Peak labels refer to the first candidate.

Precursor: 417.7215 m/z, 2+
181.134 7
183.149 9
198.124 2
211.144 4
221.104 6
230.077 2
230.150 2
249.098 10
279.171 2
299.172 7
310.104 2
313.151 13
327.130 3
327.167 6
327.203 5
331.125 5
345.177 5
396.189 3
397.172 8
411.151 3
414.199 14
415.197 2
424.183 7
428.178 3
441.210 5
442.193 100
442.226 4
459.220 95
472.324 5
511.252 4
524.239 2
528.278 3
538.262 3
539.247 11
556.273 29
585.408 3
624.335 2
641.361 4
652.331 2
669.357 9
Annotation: 279.171 [y2]; 230.150 [b2]; 345.177 [b3]; 459.220 [b4]; 556.273 [b5]; 669.357 [b6]; 327.167 [b3-H2O]; 441.210 [b4-H2O]; 442.193 [b4-NH3]; 538.262 [b5-H2O]; 539.247 [b5-NH3]; 652.331 [b6-NH3]; 528.278 [a5]; 641.361 [a6]; 183.149 [internal PL-CO]; 211.144 [internal PL]; 230.077 [internal DN]; 327.130 [internal DNP]; 331.125 [internal TDN]; 428.178 [internal TDNP]
Candidate peptides:
1) KTDNPLF | 98%
Modifications: none
Mass error: +0.2 ppm
Intensity explained: 74%
Cleavages seen: 5 of 6
Protein: PAS domain-containing protein (CT2071, Q8KAT4)
Protein positions: 217-223
Protein's organism: Chlorobaculum tepidum
Neutral mass: 833.428 Da
Residues whose order the peaks leave open: K1-T2

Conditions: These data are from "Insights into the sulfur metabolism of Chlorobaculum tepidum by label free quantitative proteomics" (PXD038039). The sample comes from Chlorobaculum tepidum TLS. Experimental condition: material: extracellular sulfur globules; time: 40 hours post incubation. Digestion was done with trypsin. Peptides were fragmented with HCD.